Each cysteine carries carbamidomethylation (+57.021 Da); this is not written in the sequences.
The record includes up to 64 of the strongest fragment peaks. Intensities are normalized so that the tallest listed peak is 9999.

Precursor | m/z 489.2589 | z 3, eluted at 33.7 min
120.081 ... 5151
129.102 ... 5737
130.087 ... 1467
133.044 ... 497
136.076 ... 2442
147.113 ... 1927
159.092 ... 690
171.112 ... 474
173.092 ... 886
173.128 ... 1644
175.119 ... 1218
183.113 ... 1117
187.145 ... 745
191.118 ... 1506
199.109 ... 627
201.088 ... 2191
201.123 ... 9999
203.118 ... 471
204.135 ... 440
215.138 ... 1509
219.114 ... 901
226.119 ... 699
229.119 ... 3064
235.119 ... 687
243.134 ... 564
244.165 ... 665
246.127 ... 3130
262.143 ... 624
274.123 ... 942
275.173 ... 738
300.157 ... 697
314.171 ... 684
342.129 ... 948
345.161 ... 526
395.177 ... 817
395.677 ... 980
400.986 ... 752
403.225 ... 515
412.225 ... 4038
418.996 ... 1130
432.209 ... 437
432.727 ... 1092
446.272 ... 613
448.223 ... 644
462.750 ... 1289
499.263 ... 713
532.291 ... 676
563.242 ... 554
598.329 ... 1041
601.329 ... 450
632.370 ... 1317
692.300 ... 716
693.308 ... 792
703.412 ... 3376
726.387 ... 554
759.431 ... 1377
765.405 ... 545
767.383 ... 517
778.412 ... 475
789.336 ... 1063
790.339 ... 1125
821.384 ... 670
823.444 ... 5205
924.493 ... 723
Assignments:
m/z 129.102: y1-H2O
m/z 130.087: y1-NH3
m/z 147.113: y1
m/z 201.123: a2
m/z 204.135: y2
m/z 229.119: b2
m/z 275.173: y3
m/z 300.157: b3
m/z 314.171: LAE internal
m/z 403.225: y8-H2O 2+
m/z 462.750: y9 2+
m/z 499.263: y5
m/z 598.329: y6
m/z 726.387: y7
m/z 823.444: y8
m/z 924.493: y9
Best hit: DLAEITPQVSHAGK
Reliability: high
Modifications: none | Precursor mass error: -1.6 ppm | Bonds covered: 10 of 13 | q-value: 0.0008 | Precursor neutral mass: 1464.755 Da

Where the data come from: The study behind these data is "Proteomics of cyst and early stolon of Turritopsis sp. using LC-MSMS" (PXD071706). Cysts and early stolons lysed, reduced/alkylated, proteolytically digested and cleaned up; label-free LC-MS/MS on an Orbitrap instrument; data processed in Proteome Discoverer. The digesting enzyme was trypsin. Spectra from LTQ Orbitrap, fragmentation method HCD.